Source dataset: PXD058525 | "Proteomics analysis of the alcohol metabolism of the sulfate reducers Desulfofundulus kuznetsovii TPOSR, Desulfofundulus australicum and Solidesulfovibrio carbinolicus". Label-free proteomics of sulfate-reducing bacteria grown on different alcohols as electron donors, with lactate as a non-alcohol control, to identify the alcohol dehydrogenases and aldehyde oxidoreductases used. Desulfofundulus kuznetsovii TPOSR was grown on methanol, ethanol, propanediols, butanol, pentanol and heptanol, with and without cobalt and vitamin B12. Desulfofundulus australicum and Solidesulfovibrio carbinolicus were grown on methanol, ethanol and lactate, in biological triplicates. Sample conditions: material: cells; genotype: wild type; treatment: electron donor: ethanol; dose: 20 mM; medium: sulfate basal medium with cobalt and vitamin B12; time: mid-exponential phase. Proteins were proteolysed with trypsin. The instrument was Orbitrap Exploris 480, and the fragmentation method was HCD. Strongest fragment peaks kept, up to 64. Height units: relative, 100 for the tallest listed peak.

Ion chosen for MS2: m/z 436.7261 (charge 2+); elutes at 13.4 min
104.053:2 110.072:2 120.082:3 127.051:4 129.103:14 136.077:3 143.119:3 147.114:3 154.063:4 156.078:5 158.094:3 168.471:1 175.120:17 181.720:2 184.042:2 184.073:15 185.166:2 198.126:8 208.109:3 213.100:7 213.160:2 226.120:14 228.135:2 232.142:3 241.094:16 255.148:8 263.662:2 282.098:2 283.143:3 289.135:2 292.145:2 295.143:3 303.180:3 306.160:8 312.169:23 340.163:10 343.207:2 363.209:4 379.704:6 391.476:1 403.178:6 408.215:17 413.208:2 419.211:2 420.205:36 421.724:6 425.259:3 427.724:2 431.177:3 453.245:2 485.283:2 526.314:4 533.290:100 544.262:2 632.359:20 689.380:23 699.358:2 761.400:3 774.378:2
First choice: GGS[-18.0106]GVINMR - highly likely
Modified residues: dehydration on S3
Formula: C35H61N13O11S
Error: +4.8 ppm
Share of listed intensity explained: 77%
Bond coverage: 8 of 8
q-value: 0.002
Protein match: DNA gyrase subunit A (gyrA, A0A4P6HF42)
Protein positions: 728-736
Observed mass: 871.438 Da
Stretches of unproven order: none
What each peak is: y1 at 175.120; y2 at 306.160; y3 at 420.205; y4 at 533.290; y5 at 632.359; y6 at 689.380; y7^2 at 379.704; y8^2 at 408.215; b3 at 184.073; b4 at 241.094; b5 at 340.163; b6 at 453.245; y1-NH3 at 158.094; y2-NH3 at 289.135; y3-NH3 at 403.178; a3 at 156.078; a4 at 213.100; a5 at 312.169; p-H2O^2 at 427.724; GS[-18.0106] internal at 127.051; VI-CO internal at 185.166; S[-18.0106]GV-H2O internal at 208.109; VI internal at 213.160; S[-18.0106]GV internal at 226.120; IN internal at 228.135; GS[-18.0106]GV internal at 283.143; immonium M at 104.053